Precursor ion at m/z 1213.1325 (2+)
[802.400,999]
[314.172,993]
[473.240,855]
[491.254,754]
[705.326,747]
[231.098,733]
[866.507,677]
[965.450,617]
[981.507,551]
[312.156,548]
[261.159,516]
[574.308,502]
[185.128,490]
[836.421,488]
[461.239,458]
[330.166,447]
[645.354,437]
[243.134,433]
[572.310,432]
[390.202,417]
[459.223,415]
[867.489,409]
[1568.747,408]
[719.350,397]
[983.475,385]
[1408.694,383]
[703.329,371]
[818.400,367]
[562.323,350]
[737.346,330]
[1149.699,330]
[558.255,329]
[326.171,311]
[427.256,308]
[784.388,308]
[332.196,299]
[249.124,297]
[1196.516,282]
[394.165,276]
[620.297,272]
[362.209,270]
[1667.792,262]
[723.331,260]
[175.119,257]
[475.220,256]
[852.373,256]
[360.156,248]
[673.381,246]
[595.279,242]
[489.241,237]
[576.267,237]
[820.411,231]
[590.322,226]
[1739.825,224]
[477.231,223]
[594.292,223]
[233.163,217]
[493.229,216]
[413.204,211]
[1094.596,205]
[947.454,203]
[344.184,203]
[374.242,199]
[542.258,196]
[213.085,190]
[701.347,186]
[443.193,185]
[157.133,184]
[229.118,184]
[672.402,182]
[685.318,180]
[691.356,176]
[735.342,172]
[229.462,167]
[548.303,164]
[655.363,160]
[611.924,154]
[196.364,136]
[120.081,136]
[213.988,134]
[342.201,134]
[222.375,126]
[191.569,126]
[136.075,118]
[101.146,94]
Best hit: LAEIFIAVC[Carbamidomethyl]GEQLDGHGQNLIK
Confidence: 0.90
Precursor error: +1.4 ppm | Bond coverage: 9 of 21 | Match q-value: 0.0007 | Protein's organism: Vibrio cholerae | Neutral mass: 2424.250 Da
Matched peaks:
314.172,b3
981.507,y9
185.128,b2
1568.747,y14
1408.694,y13
427.256,b4
1667.792,y15
1094.596,y10
157.133,a2
672.402,y6
120.081,imm. F

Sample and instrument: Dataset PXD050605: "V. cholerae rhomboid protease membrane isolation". The sample originates from Vibrio cholerae O1 biovar El Tor str. N16961. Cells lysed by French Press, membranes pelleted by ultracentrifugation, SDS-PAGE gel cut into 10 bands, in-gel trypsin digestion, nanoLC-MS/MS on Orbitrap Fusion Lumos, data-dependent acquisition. Protein digestion was performed with trypsin. MS/MS acquired on Orbitrap Fusion Lumos.